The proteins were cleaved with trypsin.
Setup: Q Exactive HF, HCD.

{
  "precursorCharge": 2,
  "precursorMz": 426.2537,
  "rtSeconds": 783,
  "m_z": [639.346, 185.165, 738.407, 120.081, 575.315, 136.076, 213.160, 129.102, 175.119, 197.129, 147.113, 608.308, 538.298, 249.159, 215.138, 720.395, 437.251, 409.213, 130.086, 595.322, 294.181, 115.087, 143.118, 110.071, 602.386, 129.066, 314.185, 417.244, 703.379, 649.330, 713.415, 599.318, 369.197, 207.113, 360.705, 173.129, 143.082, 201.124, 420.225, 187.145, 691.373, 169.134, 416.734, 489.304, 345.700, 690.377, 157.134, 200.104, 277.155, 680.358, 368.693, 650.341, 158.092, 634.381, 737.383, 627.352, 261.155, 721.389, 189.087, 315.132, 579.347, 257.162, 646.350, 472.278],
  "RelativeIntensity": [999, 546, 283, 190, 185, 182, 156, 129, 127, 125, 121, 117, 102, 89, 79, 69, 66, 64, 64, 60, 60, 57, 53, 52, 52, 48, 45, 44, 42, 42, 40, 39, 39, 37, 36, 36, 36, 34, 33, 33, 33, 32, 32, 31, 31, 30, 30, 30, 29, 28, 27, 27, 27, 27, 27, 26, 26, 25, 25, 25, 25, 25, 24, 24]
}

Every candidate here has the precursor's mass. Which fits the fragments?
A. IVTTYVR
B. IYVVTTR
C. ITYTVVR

A, namely IVTTYVR. Looking at matched b and y ions, we get 6 for A, 3 for B and 3 for C.

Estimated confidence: 99%
Identified fragments: y1 (175.119); y3 (437.251); y4 (538.298); y5 (639.346); y6 (738.407); b2 (213.160); y1-NH3 (158.092); y2-NH3 (257.162); y3-NH3 (420.225); y6-NH3 (721.389); y6-H2O^2 (360.705); a2 (185.165); precursor-H2O^2 (417.244); internal VT-CO (173.129); internal VT (201.124); imm(Y) (136.076)